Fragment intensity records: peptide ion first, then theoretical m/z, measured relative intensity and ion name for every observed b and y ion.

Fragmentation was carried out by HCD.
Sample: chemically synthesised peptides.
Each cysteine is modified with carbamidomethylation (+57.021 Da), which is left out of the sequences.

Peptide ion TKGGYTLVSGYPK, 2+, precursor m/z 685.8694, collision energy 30
(1141.59;999) (y11)
(244.17;519) (y2)
(230.15;390) (b2)
(635.35;260) (y12++)
(551.28;190) (y5)
(864.48;190) (y8)
(1084.57;150) (y10)
(650.35;130) (y6)
(1127.57;130) (b11)
(1027.55;110) (y9)
(763.43;100) (y7)
(507.26;80) (b5)
(464.25;70) (y4)
(287.17;50) (b3)
(608.30;40) (b6)
(820.46;40) (b8)
(344.19;30) (b4)

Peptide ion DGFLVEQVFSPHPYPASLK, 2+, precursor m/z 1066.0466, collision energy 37
(320.12;999) (b3)
(515.32;549) (y5)
(775.43;519) (y7)
(433.21;300) (b4)
(1009.55;170) (y9)
(1243.65;120) (y11)
(347.23;90) (y3)
(532.28;80) (b5)
(678.38;80) (y6)
(912.49;80) (y8)
(147.11;70) (y1)
(1096.58;70) (y10)
(1342.72;60) (y12)
(1599.82;60) (y14)
(661.32;40) (b6)
(173.06;30) (b2)
(260.20;30) (y2)
(789.38;30) (b7)
(888.45;30) (b8)
(1698.89;30) (y15)
(418.27;20) (y4)
(800.41;20) (y14++)
(1470.77;20) (y13)

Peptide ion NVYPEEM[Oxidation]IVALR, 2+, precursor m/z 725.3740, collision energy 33
(214.12;999) (b2)
(1073.57;909) (y9)
(537.29;769) (y9++)
(618.82;380) (y10++)
(377.18;370) (b3)
(1236.63;210) (y10)
(359.24;150) (y3)
(847.47;150) (y7)
(976.51;130) (y8)
(458.31;110) (y4)
(175.12;100) (y1)
(571.39;80) (y5)
(718.43;80) (y6)
(288.20;40) (y2)

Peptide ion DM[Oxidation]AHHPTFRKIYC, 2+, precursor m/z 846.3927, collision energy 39
(1084.56;999) (y8)
(1221.62;220) (y9)
(471.17;190) (b4)
(263.07;140) (b2)
(179.05;130) (y1)
(342.11;100) (y2)
(334.11;80) (b3)
(583.29;60) (y4)
(987.51;60) (y7)
(608.22;50) (b5)
(886.46;50) (y6)
(611.31;40) (y9++)
(542.78;30) (y8++)
(739.39;30) (y5)
(619.30;20) (b10++)
(1358.68;20) (y10)
(679.84;10) (y10++)
(1429.72;10) (y11)

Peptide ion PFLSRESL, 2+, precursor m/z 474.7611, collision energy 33
(704.39;999) (y6)
(851.46;959) (y7)
(591.31;440) (y5)
(245.13;230) (b2)
(132.10;210) (y1)
(219.13;60) (y2)
(504.28;40) (y4)
(817.42;40) (b7)
(358.21;20) (b3)
(365.70;20) (b6++)
(409.21;10) (b7++)

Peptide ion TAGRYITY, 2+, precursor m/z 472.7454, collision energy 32
(182.08;999) (y1)
(772.40;829) (y6)
(662.36;500) (b6)
(283.13;360) (y2)
(843.44;320) (y7)
(549.28;240) (b5)
(763.41;240) (b7)
(386.21;230) (b4)
(173.09;200) (b2)
(559.28;50) (y4)
(275.14;30) (b5++)

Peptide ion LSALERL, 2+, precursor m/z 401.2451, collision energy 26
(688.40;999) (y6)
(601.37;919) (y5)
(530.33;340) (y4)
(201.12;320) (b2)
(417.25;190) (y3)
(670.39;80) (b6)
(288.20;60) (y2)
(132.10;40) (y1)
(272.16;30) (b3)
(344.70;30) (y6++)
(301.19;20) (y5++)

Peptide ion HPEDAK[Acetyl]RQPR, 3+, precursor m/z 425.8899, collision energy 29
(569.80;999) (y9++)
(399.24;160) (y6++)
(456.75;90) (y7++)
(521.28;80) (y8++)
(235.12;30) (b2)
(272.17;20) (y2)
(400.23;20) (y3)
(479.19;10) (b4)

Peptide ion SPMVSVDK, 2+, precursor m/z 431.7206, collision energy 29
(388.20;999) (y7++)
(678.35;789) (y6)
(448.24;679) (y4)
(547.31;669) (y5)
(147.11;490) (y1)
(262.14;480) (y2)
(185.09;400) (b2)
(316.13;170) (b3)
(361.21;160) (y3)
(415.20;110) (b4)
(775.40;110) (y7)

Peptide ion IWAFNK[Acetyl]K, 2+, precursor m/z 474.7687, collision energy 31
(649.37;999) (y5)
(835.45;340) (y6)
(578.33;260) (y4)
(300.17;190) (b2)
(317.22;190) (y2)
(431.26;180) (y3)
(418.23;30) (y6++)
(147.11;20) (y1)
(371.21;20) (b3)

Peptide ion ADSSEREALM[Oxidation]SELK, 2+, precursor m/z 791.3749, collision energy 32
(260.20;999) (y2)
(698.34;929) (y12++)
(147.11;759) (y1)
(1322.55;609) (b12)
(959.44;589) (b9)
(846.36;260) (b8)
(476.27;250) (y4)
(1106.48;240) (b10)
(1435.64;220) (b13)
(553.74;170) (b10++)
(389.24;110) (y3)
(775.32;110) (b7)
(1193.51;100) (b11)
(187.07;90) (b2)
(597.26;90) (b11++)
(623.31;90) (y5)
(646.28;90) (b6)
(718.32;80) (b13++)
(546.79;70) (y9++)
(274.10;60) (b3)
(807.43;60) (y7)
(423.68;50) (b8++)
(936.47;50) (y8)
(480.23;40) (b9++)
(755.86;40) (y13++)
(661.78;30) (b12++)

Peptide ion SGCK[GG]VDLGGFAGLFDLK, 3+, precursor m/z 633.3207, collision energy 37
(692.40;999) (y6)
(763.43;809) (y7)
(260.20;529) (y2)
(522.29;390) (y4)
(1024.55;370) (y10)
(375.22;290) (y3)
(761.32;250) (b6)
(147.11;210) (y1)
(988.45;200) (b9)
(967.52;170) (y9)
(635.38;160) (y5)
(547.23;140) (b4)
(646.30;130) (b5)
(910.50;130) (y8)
(305.09;120) (b3)
(145.06;90) (b2)
(874.41;80) (b7)
(931.43;50) (b8)
(1252.66;50) (y12)
(274.12;40) (b4++)
(381.17;30) (b6++)
(1137.63;30) (y11)

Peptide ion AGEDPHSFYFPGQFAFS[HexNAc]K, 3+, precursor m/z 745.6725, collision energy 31
(1151.48;999) (b10)
(1004.41;859) (b9)
(841.35;430) (b8)
(694.28;410) (b7)
(607.25;380) (b6)
(147.11;150) (y1)
(717.31;150) (b13++)
(129.07;70) (b2)

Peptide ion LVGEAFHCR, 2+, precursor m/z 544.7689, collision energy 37
(876.38;999) (y7)
(175.12;460) (y1)
(690.31;410) (y5)
(472.21;230) (y3)
(335.15;190) (y2)
(438.69;180) (y7++)
(619.28;180) (y4)
(213.16;170) (b2)
(270.18;60) (b3)
(310.14;60) (y4++)
(975.45;60) (y8)
(345.66;50) (y5++)
(488.23;50) (y8++)